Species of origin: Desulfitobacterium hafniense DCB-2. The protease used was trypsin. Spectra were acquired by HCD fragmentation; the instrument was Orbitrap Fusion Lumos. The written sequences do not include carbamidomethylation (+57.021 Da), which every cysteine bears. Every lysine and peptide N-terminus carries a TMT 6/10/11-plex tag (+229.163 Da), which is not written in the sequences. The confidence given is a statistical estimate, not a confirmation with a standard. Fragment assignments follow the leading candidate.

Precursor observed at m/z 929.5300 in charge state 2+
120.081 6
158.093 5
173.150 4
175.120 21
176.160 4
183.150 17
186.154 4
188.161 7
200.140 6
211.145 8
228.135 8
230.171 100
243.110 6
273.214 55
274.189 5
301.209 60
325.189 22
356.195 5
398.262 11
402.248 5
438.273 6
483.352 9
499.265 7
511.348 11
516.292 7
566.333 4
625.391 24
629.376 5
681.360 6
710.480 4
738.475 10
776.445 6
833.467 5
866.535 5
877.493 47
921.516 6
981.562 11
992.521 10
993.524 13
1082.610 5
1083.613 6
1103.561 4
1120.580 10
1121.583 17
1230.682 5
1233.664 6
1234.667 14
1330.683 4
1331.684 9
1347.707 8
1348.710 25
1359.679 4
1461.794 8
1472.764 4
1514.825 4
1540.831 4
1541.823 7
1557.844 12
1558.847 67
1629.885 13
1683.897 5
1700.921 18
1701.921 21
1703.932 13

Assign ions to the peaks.
cleaved tag at 230.171, b1 at 301.209, a1 at 273.214, y7 at 877.493, b4 at 625.391, int(PIN) at 325.189, y1 at 175.120, int(PI-CO) at 183.150, y13 at 1557.844, b3 at 511.348, b7 at 981.562, b2 at 398.262, y8 at 992.521, b5 at 738.475, y9 at 1120.580, a3 at 483.352, y11 at 1347.707, int(PI) at 211.145, int(IN) at 228.135, y13-NH3 iso1 at 1541.823, y4 at 516.292, y4-NH3 at 499.265, int(NQ) at 243.110, b8 iso1 at 1083.613, y10 at 1233.664, int(IN-CO) at 200.140, int(PINL) at 438.273, immonium F at 120.081, y6 at 776.445, int(PINLQD) at 681.360, b6 at 866.535, y5 at 629.376, b8 at 1082.610, y1-NH3 at 158.093, y3 at 402.248, y2 at 274.189, int(NLQ) at 356.195, y9-NH3 at 1103.561, y13-NH3 at 1540.831, a5 at 710.480, int(PINLQ) at 566.333, y11-NH3 at 1330.683

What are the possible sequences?
APINLQDTFLNQVR (secure)

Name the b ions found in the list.
b1, b2, b3, b4, b5, b6, b7 and b8.

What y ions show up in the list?
y1, y2, y3, y4, y5, y6, y7, y8, y9, y10, y11 and y13.

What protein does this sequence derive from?
RNA-binding protein Hfq (hfq, B8FWE3), residues 4 to 17.